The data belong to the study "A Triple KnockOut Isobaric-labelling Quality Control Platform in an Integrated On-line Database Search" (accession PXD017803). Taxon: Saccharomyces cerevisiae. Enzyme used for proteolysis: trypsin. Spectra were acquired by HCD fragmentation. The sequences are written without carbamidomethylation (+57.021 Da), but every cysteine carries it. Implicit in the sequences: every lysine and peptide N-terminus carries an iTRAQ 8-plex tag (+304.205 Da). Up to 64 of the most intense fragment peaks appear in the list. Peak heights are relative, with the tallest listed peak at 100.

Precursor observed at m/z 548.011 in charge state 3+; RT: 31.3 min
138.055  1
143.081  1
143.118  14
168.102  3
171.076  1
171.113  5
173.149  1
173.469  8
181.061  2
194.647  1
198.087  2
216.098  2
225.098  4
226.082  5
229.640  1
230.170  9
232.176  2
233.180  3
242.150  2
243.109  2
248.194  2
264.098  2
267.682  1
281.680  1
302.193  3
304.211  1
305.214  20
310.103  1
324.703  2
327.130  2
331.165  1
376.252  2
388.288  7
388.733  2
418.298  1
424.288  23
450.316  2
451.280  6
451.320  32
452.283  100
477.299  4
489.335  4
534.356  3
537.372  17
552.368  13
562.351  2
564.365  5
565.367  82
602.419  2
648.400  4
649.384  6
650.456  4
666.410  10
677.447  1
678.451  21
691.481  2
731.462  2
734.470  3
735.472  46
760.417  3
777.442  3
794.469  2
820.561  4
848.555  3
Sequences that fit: {"FIIGLQNTK": "high"}
Mods: only the fixed ones
Share of listed intensity explained: 80%
Backbone bonds with an ion: 8 of 8
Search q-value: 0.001
From protein: Folylpolyglutamate synthase (MET7, Q08645)
Location: 370-378
Taxon: Saccharomyces cerevisiae
Residues the ladder does not order: none
Fragment assignments: [(143.118, "internal IG-CO"), (171.113, "internal IG"), (198.087, "internal NT-H2O"), (216.098, "internal NT"), (242.150, "internal LQ"), (243.109, "internal QN"), (267.682, "y2-H2O^2+"), (305.214, "whole tag"), (324.703, "y3-H2O^2+"), (388.733, "y4-H2O^2+"), (424.288, "a1"), (451.320, "y1"), (452.283, "b1"), (534.356, "y2-H2O"), (537.372, "a2"), (552.368, "y2"), (565.367, "b2"), (648.400, "y3-H2O"), (649.384, "y3-NH3"), (650.456, "a3"), (666.410, "y3"), (678.451, "b3"), (735.472, "b4"), (777.442, "y4-NH3"), (794.469, "y4"), (820.561, "a5"), (848.555, "b5")]